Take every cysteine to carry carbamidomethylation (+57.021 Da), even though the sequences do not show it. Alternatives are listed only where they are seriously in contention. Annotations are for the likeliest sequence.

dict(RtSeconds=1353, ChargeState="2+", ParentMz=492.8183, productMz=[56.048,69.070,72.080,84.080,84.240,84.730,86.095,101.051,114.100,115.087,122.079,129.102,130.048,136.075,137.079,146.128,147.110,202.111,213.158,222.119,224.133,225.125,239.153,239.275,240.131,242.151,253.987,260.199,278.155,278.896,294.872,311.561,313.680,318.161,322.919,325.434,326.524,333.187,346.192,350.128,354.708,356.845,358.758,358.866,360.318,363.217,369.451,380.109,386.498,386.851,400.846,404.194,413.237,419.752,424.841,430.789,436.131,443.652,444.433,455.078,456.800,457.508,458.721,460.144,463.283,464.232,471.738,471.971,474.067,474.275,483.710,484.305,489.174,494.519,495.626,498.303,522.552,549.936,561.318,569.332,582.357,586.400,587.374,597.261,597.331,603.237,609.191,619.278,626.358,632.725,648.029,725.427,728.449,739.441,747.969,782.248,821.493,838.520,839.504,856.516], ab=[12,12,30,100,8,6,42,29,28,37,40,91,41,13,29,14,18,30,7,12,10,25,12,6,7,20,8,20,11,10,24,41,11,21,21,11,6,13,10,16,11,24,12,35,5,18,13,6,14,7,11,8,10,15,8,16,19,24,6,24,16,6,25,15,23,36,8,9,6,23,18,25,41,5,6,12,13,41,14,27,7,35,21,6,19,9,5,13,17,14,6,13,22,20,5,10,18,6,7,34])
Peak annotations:
* 84.080 = imm. K-NH3
* 129.102 = y1-H2O
* 86.095 = imm. L/I
* 586.400 = y5
* 856.516 = y8
* 72.080 = imm. V
* 484.305 = prec-NH3^2
* 260.199 = y2
* 147.110 = y1
* 363.217 = b7^2
* 821.493 = b8-NH3
* 626.358 = b6
* 725.427 = b7
* 498.303 = b5
* 239.153 = b2-H2O
* 354.708 = b7-NH3^2
* 313.680 = b6^2
* 240.131 = b2-NH3
* 839.504 = y8-NH3
* 838.520 = b8
Likeliest peptide: KQAAVQVLK
Probability: 99%
Mods: none; Formula: C44H81N13O12; Theoretical neutral mass: 983.6128 Da; Error: +9.4 ppm; Matched intensity: 29%; Protein match: Extracellular solute-binding protein (rbsB-2, I3R826); Protein positions: 405-413

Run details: The origin of the sample is Haloferax mediterranei ATCC 33500. Sample details: strain: R-4 (ATCC 33500); material: membrane fraction (detergent micelles); genotype: wild type; treatment: anaerobic with 50 mM nitrate (denitrifying); time: 6 days anaerobic incubation; medium: 20% salt water with 0.5% yeast extract; extract: Triton X-100 solubilised membrane proteins; method: reversed-phase peptide LC, positive ESI QTOF, Auto MS/MS. enzyme=trypsin. How were the ions fragmented? By CID.